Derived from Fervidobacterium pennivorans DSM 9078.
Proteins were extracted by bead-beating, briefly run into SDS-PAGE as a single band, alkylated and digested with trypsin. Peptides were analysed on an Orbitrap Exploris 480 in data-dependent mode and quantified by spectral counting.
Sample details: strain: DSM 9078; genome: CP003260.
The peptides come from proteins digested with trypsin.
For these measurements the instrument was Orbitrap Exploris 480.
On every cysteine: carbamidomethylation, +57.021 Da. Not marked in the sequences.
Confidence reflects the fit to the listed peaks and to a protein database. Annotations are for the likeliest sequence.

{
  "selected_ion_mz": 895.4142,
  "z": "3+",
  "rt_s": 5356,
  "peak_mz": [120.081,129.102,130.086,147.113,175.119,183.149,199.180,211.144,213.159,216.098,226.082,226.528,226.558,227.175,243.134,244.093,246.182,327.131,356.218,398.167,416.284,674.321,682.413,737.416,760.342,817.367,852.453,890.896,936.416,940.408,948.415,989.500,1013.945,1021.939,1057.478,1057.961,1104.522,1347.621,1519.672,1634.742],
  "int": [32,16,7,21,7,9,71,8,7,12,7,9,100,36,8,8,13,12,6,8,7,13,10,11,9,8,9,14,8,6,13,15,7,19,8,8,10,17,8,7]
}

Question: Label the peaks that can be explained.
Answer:
120.081: imm F
129.102: y1-H2O
130.086: y1-NH3
147.113: y1
199.180: a2
213.159: internal LV
216.098: internal NT
226.082: internal EN-H2O
227.175: b2
243.134: internal LE
244.093: internal EN
246.182: y2
356.218: b3
416.284: y4
674.321: y12(2+)
737.416: y7
760.342: y14(2+)
817.367: y15(2+)
852.453: y8
890.896: y16(2+)
948.415: y17(2+)
989.500: y9
1021.939: y18(2+)
1057.478: y19(2+)
1104.522: y10
1347.621: y12
1519.672: y14

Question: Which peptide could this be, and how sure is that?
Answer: LLENTAFDFNGN[+0.9840]GWDHDTGYGLVK (95%)

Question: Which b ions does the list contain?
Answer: b2 and b3.

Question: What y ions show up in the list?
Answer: y1, y2, y4, y7, y8, y9, y10, y12, y14, y15, y16, y17, y18 and y19.

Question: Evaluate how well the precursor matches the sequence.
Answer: The expected m/z is 895.4136, making the error +0.6 ppm.